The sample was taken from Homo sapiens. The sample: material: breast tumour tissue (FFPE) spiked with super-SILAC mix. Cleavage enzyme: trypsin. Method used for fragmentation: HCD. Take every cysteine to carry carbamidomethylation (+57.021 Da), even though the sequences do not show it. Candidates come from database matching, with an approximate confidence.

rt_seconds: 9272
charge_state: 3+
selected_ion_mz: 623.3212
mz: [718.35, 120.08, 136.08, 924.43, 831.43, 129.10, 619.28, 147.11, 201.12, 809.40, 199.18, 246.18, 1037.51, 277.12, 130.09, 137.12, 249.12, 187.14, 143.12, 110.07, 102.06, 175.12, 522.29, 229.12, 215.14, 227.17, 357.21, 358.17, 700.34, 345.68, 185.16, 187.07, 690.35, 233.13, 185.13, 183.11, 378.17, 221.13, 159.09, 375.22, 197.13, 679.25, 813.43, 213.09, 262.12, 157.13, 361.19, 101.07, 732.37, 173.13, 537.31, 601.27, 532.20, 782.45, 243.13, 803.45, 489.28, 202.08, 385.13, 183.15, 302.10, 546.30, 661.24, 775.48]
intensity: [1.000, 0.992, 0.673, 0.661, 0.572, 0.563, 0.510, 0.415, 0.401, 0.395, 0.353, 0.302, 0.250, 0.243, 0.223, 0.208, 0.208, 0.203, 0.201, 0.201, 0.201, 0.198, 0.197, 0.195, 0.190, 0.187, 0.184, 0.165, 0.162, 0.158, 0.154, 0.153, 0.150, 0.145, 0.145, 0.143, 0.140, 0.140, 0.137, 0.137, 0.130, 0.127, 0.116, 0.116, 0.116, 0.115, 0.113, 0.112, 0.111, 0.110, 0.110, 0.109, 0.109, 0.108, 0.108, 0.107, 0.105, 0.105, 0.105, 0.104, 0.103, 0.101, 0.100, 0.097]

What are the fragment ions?
mz,ion
147.11,y1 +K
246.18,y2 +V
375.22,y3 +E
522.29,y4 +F
809.40,y7 +GET
924.43,y8 +D
1037.51,y9 +L
358.17,b4
619.28,b7 +GGF
718.35,b8 +V
831.43,b9 +L
129.10,y1-H2O
130.09,y1-NH3
357.21,y3-H2O
690.35,y12-NH3^2
601.27,b7-H2O
700.34,b8-H2O
813.43,b9-H2O
202.08,a3
187.07,internal-GE
199.18,internal-LL-CO
201.12,internal-LD-CO
221.13,internal-TF-CO
227.17,internal-LL
229.12,internal-LD
249.12,internal-TF
262.12,internal-GGF
277.12,internal-FE
302.10,internal-DGE
361.19,internal-GGFV
378.17,internal-ETF
102.06,imm(E)
120.08,imm(F)

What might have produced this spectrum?
GN(+0.98)GKGGFVLLDGETFEVK
Confidence: confident

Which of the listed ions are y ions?
y1, y2, y3, y4, y7, y8 and y9.

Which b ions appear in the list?
b4, b7, b8 and b9.